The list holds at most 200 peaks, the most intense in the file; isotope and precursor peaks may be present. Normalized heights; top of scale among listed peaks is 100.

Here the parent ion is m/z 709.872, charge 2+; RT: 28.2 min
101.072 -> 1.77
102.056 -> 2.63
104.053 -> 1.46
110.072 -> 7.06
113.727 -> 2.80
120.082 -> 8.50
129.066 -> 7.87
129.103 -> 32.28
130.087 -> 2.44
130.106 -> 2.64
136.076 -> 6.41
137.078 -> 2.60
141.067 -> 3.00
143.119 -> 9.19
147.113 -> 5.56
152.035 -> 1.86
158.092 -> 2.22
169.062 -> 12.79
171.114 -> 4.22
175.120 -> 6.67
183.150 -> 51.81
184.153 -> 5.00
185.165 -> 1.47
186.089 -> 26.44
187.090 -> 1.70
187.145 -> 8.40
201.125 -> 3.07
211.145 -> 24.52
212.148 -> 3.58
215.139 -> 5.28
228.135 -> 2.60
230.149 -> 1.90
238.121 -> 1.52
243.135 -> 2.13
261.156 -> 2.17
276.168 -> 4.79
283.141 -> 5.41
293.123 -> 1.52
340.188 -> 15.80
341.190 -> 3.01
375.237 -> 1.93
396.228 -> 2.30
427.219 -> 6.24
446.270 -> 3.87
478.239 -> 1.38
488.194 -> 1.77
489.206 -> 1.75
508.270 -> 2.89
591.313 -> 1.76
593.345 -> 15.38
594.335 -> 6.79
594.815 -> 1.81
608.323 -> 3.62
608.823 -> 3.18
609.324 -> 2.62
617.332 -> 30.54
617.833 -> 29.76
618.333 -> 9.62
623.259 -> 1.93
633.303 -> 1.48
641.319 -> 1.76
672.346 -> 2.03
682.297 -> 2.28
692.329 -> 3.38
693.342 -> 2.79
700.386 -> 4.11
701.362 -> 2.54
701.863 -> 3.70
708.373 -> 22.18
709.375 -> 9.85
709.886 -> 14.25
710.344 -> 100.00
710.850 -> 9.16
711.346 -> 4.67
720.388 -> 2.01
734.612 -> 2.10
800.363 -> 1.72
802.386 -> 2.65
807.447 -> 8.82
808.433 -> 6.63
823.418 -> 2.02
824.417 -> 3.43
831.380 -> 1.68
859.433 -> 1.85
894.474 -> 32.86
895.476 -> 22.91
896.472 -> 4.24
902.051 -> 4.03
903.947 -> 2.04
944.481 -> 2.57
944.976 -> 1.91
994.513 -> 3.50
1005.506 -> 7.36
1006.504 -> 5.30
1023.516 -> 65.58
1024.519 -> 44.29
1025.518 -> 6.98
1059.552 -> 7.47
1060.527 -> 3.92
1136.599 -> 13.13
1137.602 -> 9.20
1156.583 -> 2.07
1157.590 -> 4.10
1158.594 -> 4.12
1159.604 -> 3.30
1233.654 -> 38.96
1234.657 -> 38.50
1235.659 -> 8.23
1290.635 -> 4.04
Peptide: GQPIESVDFAVTR
Confidence: confident
Modifications: none; Formula: C62H99N17O21; Theoretical neutral mass: 1417.7201 Da; Bonds covered: 10 of 12; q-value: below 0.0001; Source protein: Histidine kinase (C3Y92_00765, A0A4P6HFX8); Location: 256-268; Order not shown by the fragments: G1-Q2, V7-D8
Interpreted peaks:
* 175.120 = y1 +R
* 276.168 = y2 +T
* 375.237 = y3 +V
* 446.270 = y4 +A
* 593.345 = y5 +F
* 807.447 = y7 +VD
* 894.474 = y8 +S
* 1023.516 = y9 +E
* 1136.599 = y10 +I
* 1233.654 = y11 +P
* 617.332 = y11^2
* 186.089 = b2 +GQ
* 283.141 = b3 +P
* 396.228 = b4 +I
* 1005.506 = y9-18
* 608.323 = y11-18^2
* 169.062 = b2-17
* 158.092 = a2
* 701.362 = parent-17^2
* 143.119 = int AV-28
* 171.114 = int AV
* 183.150 = int PI-28
* 201.125 = int VT
* 211.145 = int PI
* 215.139 = int IE-28
* 243.135 = int IE
* 340.188 = int PIE
* 427.219 = int PIES
* 641.319 = int PIESVD
* 101.072 = Q immonium
* 102.056 = E immonium
* 120.082 = F immonium
* 184.153 = int PI-28 13C
* 187.090 = b2 13C
* 212.148 = int PI 13C
* 341.190 = int PIE 13C
* 608.823 = y11-18^2 13C
* 609.324 = y11-18^2 13C2
* 617.833 = y11^2 13C
* 618.333 = y11^2 13C2
* 701.863 = parent-17^2 13C
* 895.476 = y8 13C
* 896.472 = y8 13C2
* 1006.504 = y9-18 13C
* 1024.519 = y9 13C
* 1025.518 = y9 13C2
* 1137.602 = y10 13C
* 1234.657 = y11 13C
* 1235.659 = y11 13C2

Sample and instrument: Label-free proteomics of sulfate-reducing bacteria grown on different alcohols as electron donors, with lactate as a non-alcohol control, to identify the alcohol dehydrogenases and aldehyde oxidoreductases used. Desulfofundulus kuznetsovii TPOSR was grown on methanol, ethanol, propanediols, butanol, pentanol and heptanol, with and without cobalt and vitamin B12. Desulfofundulus australicum and Solidesulfovibrio carbinolicus were grown on methanol, ethanol and lactate, in biological triplicates. The sample: material: cells; genotype: wild type; treatment: electron donor: methanol; dose: 20 mM; medium: sulfate basal medium with cobalt and vitamin B12; time: mid-exponential phase. Proteins were subjected to digestion with trypsin. Instrument: Orbitrap Exploris 480, HCD.